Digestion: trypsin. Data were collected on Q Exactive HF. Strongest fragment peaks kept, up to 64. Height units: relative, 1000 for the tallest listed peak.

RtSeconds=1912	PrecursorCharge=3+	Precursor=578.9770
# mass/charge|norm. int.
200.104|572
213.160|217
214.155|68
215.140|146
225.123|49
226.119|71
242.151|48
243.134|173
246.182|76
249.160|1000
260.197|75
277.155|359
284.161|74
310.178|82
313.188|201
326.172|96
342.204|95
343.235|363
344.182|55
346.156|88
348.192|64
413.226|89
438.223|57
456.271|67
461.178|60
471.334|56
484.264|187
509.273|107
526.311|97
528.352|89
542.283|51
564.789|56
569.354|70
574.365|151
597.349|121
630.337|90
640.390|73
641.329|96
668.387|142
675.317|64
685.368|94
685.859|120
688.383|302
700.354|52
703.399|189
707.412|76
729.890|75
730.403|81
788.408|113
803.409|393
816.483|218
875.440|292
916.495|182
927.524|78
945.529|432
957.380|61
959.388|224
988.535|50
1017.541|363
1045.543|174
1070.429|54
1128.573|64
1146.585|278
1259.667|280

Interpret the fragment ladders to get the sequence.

Precursor m/z 578.9770 at 3+ works out to 1733.909 Da neutral mass.

y ions read from the C-terminal end; the starting point is water plus a proton (19.018):
y2 246.182: +227.164 = a gap that could be K + V
y3 343.235: +97.053 = P
y4 471.334: +128.099 = K
y5 528.352: +57.018 = G
y6 688.383: +160.031 = C(+57.02)
y7 803.409: +115.026 = D
y8 916.495: +113.086 = L/I
y9 1017.541: +101.046 = T
y10 1146.585: +129.044 = E
y11 1259.667: +113.082 = L/I
What remains between the final y ion and the whole peptide (MH+)? 475.25 = a stretch that the mass alone does not identify

b fragments, read from the N-terminus, starting with one proton (1.007):
b2 277.155: +276.148 = a gap that could be L/I + Y
b3 348.192: +71.037 = A

From b 348.192, y 1259.667 and the neutral mass: 128.06 = Q

Reading, N- to C-terminus: [gap 276.148]AQLETLDC[Carbamidomethyl]GKP[gap 227.164] (unresolved stretches are given as masses). Any L could be I.

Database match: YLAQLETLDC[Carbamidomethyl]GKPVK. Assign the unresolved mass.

YL weighs 276.147, for the gap of 276.148.
VK weighs 227.163, for the gap of 227.164.
Total: 1733.902 Da calculated, 1733.909 Da from the precursor.

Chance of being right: 99%
Marked peaks: y2 = 246.182; y3 = 343.235; y4 = 471.334; y5 = 528.352; y6 = 688.383; y7 = 803.409; y8 = 916.495; y9 = 1017.541; y9^2 = 509.273; y10 = 1146.585; y11 = 1259.667; y11^2 = 630.337; y13^2 = 729.890; b2 = 277.155; b3 = 348.192; y10-18 = 1128.573; y10-18^2 = 564.789; y12-18^2 = 685.368; y12-17^2 = 685.859; a2 = 249.160; AQ internal = 200.104; QL-28 internal = 214.155; TL internal = 215.140; LE-18 internal = 225.123; QL internal = 242.151; LE internal = 243.134; LAQ internal = 313.188; LET-18 internal = 326.172; LET internal = 344.182; C[Carbamidomethyl]GK internal = 346.156